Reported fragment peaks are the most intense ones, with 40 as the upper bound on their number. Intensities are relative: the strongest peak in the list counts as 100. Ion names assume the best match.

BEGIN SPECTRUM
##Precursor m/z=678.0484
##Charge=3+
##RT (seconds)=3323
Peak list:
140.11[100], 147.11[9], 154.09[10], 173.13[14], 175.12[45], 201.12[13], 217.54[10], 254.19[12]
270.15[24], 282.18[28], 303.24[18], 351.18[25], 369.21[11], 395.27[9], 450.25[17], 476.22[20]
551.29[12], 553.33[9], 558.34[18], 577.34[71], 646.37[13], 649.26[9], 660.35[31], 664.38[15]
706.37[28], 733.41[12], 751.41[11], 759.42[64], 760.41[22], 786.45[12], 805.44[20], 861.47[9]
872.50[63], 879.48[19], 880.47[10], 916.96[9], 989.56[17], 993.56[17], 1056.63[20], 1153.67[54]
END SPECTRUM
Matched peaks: 175.12 [y1]; 476.22 [y3]; 660.35 [y4]; 759.42 [y5]; 872.50 [y6]; 1056.63 [y7]; 1153.67 [y8]; 577.34 [y8(2+)]; 351.18 [b3]; 450.25 [b4]; 551.29 [b5]; 664.38 [b6]; 751.41 [b7]; 879.48 [b8]; 646.37 [b6-H2O]; 733.41 [b7-H2O]; 861.47 [b8-H2O]; 173.13 [internal-VT-CO]; 201.12 [internal-VT]; 254.19 [internal-PK(+56.03)-CO]; 282.18 [internal-PK(+56.03)]; 395.27 [internal-PK(+56.03)I]
Likeliest peptide: VNHVTLSQPK(+56.03)IVK(+56.03)WDR
Certainty: 90%
Molecular formula: C93H150N26O25 | Intensity explained: 62% | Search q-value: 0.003 | Species: Homo sapiens | Precursor neutral mass: 2031.123 Da

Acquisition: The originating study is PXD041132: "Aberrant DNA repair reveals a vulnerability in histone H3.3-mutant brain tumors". Species of origin: Homo sapiens. Conditions of this sample: strain: U2OS; material: cells (histone gel bands from total extract). Peptides were generated by digestion with trypsin. The measurements used Q Exactive HF as the mass spectrometer and HCD for fragmentation.